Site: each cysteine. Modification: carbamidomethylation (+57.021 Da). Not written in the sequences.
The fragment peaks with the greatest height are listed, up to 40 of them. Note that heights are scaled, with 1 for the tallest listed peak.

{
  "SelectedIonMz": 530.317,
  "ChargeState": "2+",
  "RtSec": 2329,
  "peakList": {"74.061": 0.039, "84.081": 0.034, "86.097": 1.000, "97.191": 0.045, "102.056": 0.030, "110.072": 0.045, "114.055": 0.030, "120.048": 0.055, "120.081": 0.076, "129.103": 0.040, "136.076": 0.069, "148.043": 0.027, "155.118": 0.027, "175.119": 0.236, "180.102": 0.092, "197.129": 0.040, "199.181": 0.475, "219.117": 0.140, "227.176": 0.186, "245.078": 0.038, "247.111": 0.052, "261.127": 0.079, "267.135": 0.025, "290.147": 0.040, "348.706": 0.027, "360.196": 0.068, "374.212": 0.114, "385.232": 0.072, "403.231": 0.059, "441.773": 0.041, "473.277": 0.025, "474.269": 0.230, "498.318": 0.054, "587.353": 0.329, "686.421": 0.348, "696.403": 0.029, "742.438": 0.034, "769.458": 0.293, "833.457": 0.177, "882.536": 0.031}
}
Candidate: LLM(+15.99)VLALDR
Probability: 99%
Alternative assignments: none
PTMs: oxidation on M3; Share of listed intensity explained: 81%; Bond coverage: 7 of 8; Stretches of unproven order: none
Assigned peaks: 175.119 [y1], 290.147 [y2], 403.231 [y3], 474.269 [y4], 587.353 [y5], 686.421 [y6], 833.457 [y7], 227.176 [b2], 374.212 [b3], 473.277 [b4], 769.458 [y7-CH4SO], 199.181 [a2], 498.318 [parent-CH4SO^2], 219.117 [internal M(+15.99)V-CO], 247.111 [internal M(+15.99)V], 261.127 [internal LM(+15.99)], 360.196 [internal LM(+15.99)V], 86.097 [imm. L/I]

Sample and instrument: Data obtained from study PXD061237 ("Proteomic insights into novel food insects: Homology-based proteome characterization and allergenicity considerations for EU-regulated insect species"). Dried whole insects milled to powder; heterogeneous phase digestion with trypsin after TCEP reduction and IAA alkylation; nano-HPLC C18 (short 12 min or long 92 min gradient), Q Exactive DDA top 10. Proteolysis: trypsin. Instrument = Q Exactive HF.